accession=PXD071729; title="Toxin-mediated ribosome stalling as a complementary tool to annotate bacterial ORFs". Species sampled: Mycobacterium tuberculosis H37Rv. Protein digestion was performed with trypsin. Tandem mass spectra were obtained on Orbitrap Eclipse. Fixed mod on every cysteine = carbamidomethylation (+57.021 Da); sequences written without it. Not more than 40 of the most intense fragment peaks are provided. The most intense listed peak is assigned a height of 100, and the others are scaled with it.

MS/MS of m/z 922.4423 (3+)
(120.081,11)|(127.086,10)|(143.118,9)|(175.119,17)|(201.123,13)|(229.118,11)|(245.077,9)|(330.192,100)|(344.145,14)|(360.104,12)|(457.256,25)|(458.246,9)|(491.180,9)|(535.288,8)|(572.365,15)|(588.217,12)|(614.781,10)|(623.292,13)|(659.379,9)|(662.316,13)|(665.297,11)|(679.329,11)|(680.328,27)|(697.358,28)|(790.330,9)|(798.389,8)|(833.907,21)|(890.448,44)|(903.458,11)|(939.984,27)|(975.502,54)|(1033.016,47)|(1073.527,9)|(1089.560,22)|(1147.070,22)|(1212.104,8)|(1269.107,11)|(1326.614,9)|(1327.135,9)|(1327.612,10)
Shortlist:
1) LDDEDLDAVLASDLTEFSEDQLRR (confident)
Formula: C116H185N31O47 | Matched intensity: 57% | Backbone bonds with an ion: 15 of 23 | Source protein: ESX-5 secretion system protein EccA5 (eccA5, P9WPI1) | Location: 564-587 | Protein's organism: Mycobacterium tuberculosis | Measured neutral mass: 2764.305 Da | Stretches of unproven order: S12-D13, L14-F17, S18-D20, Q21-R23
Identified fragments:
120.08,Imm-F
175.12,y1
201.12,a2
229.12,b2
245.08,int DE
344.15,b3
360.10,int DDE
572.37,y4
588.22,b5
697.36,y11(2+)
798.39,y13(2+)
833.91,y14(2+)
890.45,y15(2+)
903.46,y7
939.98,y16(2+)
975.50,y17(2+)
1033.02,y18(2+)
1089.56,y19(2+)
1147.07,y20(2+)
1269.11,y22(2+)
1326.61,y23(2+)